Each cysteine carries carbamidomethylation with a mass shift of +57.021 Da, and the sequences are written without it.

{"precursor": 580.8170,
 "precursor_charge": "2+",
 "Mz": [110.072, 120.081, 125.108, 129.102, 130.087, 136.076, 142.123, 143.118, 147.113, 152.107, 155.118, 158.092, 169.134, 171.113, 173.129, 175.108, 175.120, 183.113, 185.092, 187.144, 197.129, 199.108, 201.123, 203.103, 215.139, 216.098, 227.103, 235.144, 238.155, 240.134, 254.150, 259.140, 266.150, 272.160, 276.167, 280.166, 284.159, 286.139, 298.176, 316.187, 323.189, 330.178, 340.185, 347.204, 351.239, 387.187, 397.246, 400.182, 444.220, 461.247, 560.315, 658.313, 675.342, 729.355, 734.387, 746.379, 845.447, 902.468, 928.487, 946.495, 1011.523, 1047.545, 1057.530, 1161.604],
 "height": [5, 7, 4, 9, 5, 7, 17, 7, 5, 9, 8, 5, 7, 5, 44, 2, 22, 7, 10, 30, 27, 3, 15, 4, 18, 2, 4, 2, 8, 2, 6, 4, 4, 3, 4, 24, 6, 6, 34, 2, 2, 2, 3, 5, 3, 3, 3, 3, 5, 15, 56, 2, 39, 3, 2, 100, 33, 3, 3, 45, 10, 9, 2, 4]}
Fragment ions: 143.118 -> int. VA-CO | 158.092 -> y1-NH3 | 171.113 -> int. VA | 173.129 -> int. TV-CO | 175.108 -> int. TT-CO | 175.120 -> y1 | 183.113 -> int. TV-H2O | 185.092 -> int. TT-H2O | 187.144 -> a2 | 197.129 -> b2-H2O | 201.123 -> int. TV | 203.103 -> int. TT | 215.139 -> b2 | 254.150 -> int. TVA-H2O | 259.140 -> y2-NH3 | 272.160 -> int. TVA | 276.167 -> y2 | 286.139 -> int. VAD | 298.176 -> b3-H2O | 316.187 -> b3 | 330.178 -> y3-NH3 | 347.204 -> y3 | 387.187 -> int. TVAD | 397.246 -> b4-H2O | 400.182 -> int. ADVN | 444.220 -> y4-NH3 | 461.247 -> y4 | 560.315 -> y5 | 658.313 -> y6-NH3 | 675.342 -> y6 | 729.355 -> y7-NH3 | 746.379 -> y7 | 845.447 -> y8 | 928.487 -> y9-H2O | 946.495 -> y9 | 1047.545 -> y10
Match: LTTVADVNATR (99%)
Calculated mass: 1159.6197 Da
Precursor mass error: -0.2 ppm
Bonds covered: 10 of 10
Observed mass: 1159.619 Da

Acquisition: The study covers Spodoptera frugiperda and Trichoplusia ni. Sample conditions: strain: Sf21; material: cells; extract: tryptic peptides, high pH reversed-phase prefractionated; method: MaxQuant Andromeda peak list, HCD FTMS. Proteins were digested with trypsin. Peaks come from MaxQuant's processed lists, in which most multiply charged fragments are given as 1+.